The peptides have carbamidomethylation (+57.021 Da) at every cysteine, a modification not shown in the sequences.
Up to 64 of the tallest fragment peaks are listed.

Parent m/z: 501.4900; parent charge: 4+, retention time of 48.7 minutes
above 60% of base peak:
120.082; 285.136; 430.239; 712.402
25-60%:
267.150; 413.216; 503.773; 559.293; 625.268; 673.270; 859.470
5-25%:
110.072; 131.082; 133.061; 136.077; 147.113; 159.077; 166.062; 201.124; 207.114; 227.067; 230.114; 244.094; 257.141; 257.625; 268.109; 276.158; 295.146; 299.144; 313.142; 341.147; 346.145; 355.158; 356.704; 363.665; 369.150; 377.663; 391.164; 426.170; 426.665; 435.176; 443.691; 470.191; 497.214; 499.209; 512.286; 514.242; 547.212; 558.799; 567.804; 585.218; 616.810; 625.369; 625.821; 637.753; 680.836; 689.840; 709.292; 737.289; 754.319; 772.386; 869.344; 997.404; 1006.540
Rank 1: FHPDQEDQFFSLVHEK (0.99)
Elemental formula: C92H127N23O28
Calculated mass: 2001.9221 Da
Error: +4.4 ppm
Explained intensity: 75%
Bond coverage: 13 of 15
From protein: FAST kinase domain-containing protein 4 (TBRG4, Q969Z0)
Location: 381-396
Taxon: Homo sapiens
Observed mass: 2001.931 Da
Residues whose order the peaks leave open: F1-H2, P3-D4
Peaks accounted for:
ion	m/z
imm F	120.082
y6	712.402
b2	285.136
y7(2+)	430.239
y9-NH3(2+)	559.293
y8(2+)	503.773
y3	413.216
FF-CO internal	267.150
y7	859.470
DQ internal	244.094
y4	512.286
y6(2+)	356.704
y9-H2O(2+)	558.799
b7(2+)	435.176
b6	754.319
b4	497.214
b6-NH3(2+)	369.150
PDQ internal	341.147
y5	625.369
y8	1006.540
b5(2+)	313.142
b6(2+)	377.663
y2	276.158
b7	869.344
b8	997.404
y11(2+)	689.840
y9(2+)	567.804
FF internal	295.146
imm H	110.072
SL internal	201.124
PDQED internal	585.218
b6-NH3	737.289
y11-H2O(2+)	680.836
a2	257.141
b7-NH3(2+)	426.665
DQF internal	391.164
y1	147.113
y3(2+)	207.114
b8(2+)	499.209
y10-NH3(2+)	616.810
PDQE internal	470.191
b7-H2O(2+)	426.170

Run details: Sample organism: Homo sapiens. Acquired with HCD fragmentation.